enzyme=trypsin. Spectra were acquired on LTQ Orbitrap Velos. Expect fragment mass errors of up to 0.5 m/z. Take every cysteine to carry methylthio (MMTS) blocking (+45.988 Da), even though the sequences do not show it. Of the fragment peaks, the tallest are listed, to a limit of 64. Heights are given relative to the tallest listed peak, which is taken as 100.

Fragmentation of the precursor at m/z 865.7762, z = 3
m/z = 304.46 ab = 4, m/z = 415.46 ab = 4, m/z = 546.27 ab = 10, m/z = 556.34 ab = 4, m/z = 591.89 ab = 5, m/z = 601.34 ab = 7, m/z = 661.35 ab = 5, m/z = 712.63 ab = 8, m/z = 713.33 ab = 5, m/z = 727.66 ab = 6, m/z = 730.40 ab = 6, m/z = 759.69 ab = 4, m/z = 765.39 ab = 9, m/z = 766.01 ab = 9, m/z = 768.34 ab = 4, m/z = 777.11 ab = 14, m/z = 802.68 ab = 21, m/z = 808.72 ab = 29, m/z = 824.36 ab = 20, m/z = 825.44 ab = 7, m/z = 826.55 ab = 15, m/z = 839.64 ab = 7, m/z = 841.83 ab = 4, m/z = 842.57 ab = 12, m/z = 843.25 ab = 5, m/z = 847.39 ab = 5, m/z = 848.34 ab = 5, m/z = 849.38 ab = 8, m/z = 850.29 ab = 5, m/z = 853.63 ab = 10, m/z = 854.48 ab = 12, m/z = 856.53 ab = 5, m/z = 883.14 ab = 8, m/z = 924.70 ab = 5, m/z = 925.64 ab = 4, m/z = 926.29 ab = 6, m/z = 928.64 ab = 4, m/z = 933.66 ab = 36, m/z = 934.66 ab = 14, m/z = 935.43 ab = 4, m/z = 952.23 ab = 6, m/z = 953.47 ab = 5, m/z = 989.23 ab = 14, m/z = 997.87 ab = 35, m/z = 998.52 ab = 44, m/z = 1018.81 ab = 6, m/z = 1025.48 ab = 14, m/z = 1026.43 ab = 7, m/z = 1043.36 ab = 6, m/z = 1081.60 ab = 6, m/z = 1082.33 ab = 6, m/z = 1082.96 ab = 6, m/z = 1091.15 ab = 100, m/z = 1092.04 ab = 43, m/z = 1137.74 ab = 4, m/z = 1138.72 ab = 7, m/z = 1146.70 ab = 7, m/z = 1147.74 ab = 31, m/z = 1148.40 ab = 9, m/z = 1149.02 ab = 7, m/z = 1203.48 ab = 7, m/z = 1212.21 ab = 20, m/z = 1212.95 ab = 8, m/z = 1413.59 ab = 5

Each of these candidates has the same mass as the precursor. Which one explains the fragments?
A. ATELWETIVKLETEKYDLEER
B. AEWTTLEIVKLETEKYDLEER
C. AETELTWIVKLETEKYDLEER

A fits best. The b and y ion matches total 24 for A, 16 for B and 19 for C.

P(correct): 99%
Fragment assignments:
mz,ion
546.27,y4
591.89,y9^2
601.34,b5
661.35,y5
730.40,b6
777.11,y12^2
808.72,y19^3
824.36,y6
825.44,y6 iso1
826.55,y13^2
842.57,y20^3
883.14,y14^2
933.66,y15^2
989.23,y16-18^2
997.87,y16^2
1025.48,b17^2 or b9-18
1043.36,b9
1081.60,y8
1091.15,y17^2
1146.70,b19^2
1147.74,y18^2
1212.21,y19^2
1413.59,b12